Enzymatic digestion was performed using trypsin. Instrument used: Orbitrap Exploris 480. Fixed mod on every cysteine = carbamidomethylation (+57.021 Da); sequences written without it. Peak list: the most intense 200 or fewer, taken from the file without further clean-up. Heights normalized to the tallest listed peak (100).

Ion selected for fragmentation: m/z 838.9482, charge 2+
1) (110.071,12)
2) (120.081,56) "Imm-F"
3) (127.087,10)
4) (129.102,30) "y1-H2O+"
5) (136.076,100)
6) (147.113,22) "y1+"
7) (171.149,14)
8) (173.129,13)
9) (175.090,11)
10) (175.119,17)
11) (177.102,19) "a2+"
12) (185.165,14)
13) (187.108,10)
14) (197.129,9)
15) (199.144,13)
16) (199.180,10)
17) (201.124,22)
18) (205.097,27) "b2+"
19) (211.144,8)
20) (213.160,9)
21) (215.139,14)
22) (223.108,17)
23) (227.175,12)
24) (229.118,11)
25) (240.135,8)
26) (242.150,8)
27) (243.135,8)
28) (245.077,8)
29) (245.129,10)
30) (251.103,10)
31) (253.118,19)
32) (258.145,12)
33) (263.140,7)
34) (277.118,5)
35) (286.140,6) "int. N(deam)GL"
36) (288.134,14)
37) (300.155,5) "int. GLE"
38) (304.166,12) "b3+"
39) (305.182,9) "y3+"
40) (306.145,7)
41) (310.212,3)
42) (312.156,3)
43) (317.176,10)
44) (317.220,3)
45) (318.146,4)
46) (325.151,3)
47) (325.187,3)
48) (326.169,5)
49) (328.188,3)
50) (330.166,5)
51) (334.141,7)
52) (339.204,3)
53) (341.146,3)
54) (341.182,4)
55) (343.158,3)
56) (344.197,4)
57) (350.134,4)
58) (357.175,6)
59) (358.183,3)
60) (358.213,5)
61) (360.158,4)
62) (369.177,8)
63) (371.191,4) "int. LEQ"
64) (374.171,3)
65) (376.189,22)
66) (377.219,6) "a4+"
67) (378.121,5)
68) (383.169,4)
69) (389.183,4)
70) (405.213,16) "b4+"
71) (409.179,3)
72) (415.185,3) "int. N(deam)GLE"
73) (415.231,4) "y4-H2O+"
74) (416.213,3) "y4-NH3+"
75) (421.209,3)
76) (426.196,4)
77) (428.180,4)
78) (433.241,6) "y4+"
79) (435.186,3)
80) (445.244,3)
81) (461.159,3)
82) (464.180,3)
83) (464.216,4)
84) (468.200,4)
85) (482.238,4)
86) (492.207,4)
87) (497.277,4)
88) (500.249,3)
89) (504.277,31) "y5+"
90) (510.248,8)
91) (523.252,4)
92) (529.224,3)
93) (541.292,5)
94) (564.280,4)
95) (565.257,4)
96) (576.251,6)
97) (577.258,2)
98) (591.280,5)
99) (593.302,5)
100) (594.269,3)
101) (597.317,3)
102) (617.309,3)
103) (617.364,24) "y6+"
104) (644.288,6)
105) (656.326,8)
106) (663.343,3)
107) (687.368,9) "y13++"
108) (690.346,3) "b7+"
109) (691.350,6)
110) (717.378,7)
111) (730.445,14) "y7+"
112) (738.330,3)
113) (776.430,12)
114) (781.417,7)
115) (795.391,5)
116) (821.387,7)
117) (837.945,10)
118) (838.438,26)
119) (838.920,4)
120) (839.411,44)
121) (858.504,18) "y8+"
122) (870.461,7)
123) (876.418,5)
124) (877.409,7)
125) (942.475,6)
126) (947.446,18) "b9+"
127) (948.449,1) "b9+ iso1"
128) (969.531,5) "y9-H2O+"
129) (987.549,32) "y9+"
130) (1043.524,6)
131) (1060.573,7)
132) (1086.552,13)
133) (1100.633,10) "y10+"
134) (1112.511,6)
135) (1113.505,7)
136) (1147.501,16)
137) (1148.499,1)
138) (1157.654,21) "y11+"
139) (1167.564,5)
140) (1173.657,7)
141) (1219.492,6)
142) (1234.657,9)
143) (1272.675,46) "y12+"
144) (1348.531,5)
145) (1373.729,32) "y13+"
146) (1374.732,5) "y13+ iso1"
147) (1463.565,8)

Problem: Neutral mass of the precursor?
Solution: The value is 1675.882 Da, the product of (m/z − 1.00728) and 2.

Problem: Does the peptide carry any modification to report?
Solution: Yes. Modification(s): deamidation on N5.

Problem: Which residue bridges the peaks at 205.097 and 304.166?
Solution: The step is 99.069; valine (V) has residue mass 99.068 and matches it.

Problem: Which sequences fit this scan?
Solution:
- GFVTN(deam)GLEQIIAQGTK (near certain, 99%)

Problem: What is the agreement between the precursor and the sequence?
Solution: Error +2.2 ppm vs. calculated m/z 838.9463.

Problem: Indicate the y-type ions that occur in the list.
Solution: y1, y3, y4, y5, y6, y7, y8, y9, y10, y11, y12 and y13.